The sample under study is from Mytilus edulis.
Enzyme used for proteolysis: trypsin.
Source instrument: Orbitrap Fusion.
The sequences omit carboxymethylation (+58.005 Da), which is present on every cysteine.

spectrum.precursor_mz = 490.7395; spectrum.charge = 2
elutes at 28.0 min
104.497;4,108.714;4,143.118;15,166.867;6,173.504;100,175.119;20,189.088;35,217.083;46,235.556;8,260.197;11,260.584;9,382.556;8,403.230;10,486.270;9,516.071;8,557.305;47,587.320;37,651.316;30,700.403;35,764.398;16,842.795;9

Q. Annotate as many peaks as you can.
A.
- 175.119: y1 +R
- 403.230: y3 +VE
- 651.316: y5 +TM(ox)
- 764.398: y6 +I
- 217.083: b2 +SE
- 486.270: y4-64
- 587.320: y5-64
- 700.403: y6-64
- 189.088: a2

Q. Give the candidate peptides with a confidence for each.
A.
1) SEITM(ox)VER (prob. 98%)

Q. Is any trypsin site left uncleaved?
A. Missed cleavages: none.